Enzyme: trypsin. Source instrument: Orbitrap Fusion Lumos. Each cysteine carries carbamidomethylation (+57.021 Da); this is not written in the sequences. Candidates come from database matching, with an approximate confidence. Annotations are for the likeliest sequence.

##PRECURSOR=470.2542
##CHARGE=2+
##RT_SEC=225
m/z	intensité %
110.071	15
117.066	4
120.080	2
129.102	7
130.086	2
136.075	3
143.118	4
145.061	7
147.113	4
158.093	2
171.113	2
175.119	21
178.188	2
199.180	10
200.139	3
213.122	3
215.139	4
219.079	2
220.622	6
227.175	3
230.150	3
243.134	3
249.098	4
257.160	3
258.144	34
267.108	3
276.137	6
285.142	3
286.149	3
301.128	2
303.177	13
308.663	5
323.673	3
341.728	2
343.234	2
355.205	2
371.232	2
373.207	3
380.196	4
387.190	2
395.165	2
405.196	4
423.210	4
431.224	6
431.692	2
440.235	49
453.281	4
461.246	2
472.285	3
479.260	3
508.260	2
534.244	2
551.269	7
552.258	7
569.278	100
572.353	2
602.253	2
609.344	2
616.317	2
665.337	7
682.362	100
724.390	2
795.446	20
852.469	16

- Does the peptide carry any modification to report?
  Negative.

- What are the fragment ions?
  y1 175.119
y2 303.177
y3 440.235
y4 569.278
y4^2 285.142
y5 682.362
y6 795.446
y7 852.469
b2 145.061
b3 258.144
b4 371.232
y1-17 158.093
y2-17 286.149
y3-17 423.210
y4-18 551.269
y4-18^2 276.137
y5-17 665.337
a2 117.066
a3 230.150
a4 343.234
p-18^2 461.246
internal GL-28 143.118
internal GL 171.113
internal LI-28 199.180
internal IE-28 215.139
internal LI 227.175
internal IE 243.134
internal EH-18 249.098
internal EH 267.108
internal EHQ 395.165
Imm-H 110.071

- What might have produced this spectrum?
  SGLIEHQR
Confidence: 0.99
Not ruled out: nothing close